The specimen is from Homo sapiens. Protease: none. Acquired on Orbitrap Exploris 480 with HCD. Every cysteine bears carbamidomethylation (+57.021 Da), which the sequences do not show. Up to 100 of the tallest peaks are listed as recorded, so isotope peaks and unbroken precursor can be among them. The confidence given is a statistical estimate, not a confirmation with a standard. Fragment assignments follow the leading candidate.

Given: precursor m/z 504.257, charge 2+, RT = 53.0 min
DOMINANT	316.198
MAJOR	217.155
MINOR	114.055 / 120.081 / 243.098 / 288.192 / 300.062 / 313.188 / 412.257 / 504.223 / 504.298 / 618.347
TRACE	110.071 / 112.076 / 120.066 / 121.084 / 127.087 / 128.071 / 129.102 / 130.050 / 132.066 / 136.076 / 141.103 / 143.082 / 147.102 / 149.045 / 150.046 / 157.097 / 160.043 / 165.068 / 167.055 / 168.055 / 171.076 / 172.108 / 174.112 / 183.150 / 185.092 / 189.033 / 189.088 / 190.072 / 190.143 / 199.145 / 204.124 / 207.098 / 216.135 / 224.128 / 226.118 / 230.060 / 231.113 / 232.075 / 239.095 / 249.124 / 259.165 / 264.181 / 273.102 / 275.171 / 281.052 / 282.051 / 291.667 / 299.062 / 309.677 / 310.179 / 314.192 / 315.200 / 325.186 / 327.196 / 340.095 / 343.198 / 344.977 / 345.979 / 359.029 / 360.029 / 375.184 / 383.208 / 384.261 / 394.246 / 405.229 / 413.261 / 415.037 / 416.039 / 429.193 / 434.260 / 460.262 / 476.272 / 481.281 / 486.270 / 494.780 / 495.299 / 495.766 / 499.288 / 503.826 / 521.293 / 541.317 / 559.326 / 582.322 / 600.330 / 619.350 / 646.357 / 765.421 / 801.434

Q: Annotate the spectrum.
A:
ion	m/z
b1	114.055
y1	120.066
imm(F)	120.081
imm(F) 13C	121.084
y2-H2O	189.088
y2	207.098
b2	243.098
y6++	309.677
y6++ 13C	310.179
internal PSK	313.188
internal PSK 13C	314.192
internal SKV	315.200
y7++	383.208
internal PSKV	412.257
internal PSKV 13C	413.261
y4	434.260
internal PSKVS	499.288
y5	521.293
y6-H2O	600.330
y6	618.347
y6 13C	619.350
y7	765.421

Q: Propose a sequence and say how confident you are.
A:
- (+42.01)-AEFPSKVST	99%

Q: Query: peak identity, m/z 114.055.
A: m/z 114.055 corresponds to b1, i.e. the first residue (A), charge 1+.

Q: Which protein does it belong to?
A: Plasmolipin (PLLP, Q9Y342), residues 2 to 10.

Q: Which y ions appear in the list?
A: y1, y2, y4, y5, y6 and y7.